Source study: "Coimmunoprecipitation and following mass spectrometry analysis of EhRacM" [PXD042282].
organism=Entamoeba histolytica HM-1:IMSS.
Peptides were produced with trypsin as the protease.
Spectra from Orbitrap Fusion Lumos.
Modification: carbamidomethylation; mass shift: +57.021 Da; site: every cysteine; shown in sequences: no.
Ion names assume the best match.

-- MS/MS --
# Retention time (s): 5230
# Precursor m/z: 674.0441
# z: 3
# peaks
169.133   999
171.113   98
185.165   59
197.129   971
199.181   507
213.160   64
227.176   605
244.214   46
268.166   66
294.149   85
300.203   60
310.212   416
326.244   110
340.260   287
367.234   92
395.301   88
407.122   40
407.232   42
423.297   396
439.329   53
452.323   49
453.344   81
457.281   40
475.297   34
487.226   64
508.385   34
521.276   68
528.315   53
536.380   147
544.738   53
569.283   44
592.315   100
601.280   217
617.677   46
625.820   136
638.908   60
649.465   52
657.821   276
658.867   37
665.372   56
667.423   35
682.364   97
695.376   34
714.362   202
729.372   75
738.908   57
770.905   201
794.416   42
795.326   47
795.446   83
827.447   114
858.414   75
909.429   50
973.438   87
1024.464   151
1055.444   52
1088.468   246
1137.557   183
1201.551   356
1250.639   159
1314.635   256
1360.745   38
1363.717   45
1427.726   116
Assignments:
- 294.149: y2 +M[Oxidation]K
- 407.232: y3 +L
- 521.276: y4 +N
- 592.315: y5 +A
- 729.372: y6 +H
- 858.414: y7 +E
- 973.438: y8 +D
- 487.226: y8^2+
- 1088.468: y9 +D
- 544.738: y9^2+
- 1201.551: y10 +L
- 601.280: y10^2+
- 1314.635: y11 +I
- 657.821: y11^2+
- 1427.726: y12 +I
- 714.362: y12^2+
- 770.905: y13^2+ +L
- 827.447: y14^2+ +I
- 171.113: b2 +GL
- 268.166: b3 +P
- 367.234: b4 +V
- 528.315: y5-CH4SO
- 665.372: y6-CH4SO
- 794.416: y7-CH4SO
- 1024.464: y9-CH4SO
- 1137.557: y10-CH4SO
- 569.283: y10-CH4SO^2+
- 1250.639: y11-CH4SO
- 625.820: y11-CH4SO^2+
- 1363.717: y12-CH4SO
- 682.364: y12-CH4SO^2+
- 738.908: y13-CH4SO^2+
- 795.446: y14-CH4SO^2+
- 310.212: int LPV
- 326.244: int VIL
- 340.260: int ILI
- 423.297: int LPVI
- 439.329: int VILI
- 453.344: int ILII
- 536.380: int PVILI
- 649.465: int PVILII
Likeliest peptide: GLPVILIILDDEHANLM[Oxidation]K [near certain]
Elemental formula: C91H154N22O27S
Intensity explained: 58%
Cleavages seen: 15 of 17
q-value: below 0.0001
Protein match: Glutamine--fructose-6-phosphate aminotransferase [isomerizing] (EHI_029560, C4M7V7)
Order not shown by the fragments: G1-L2, M17-K18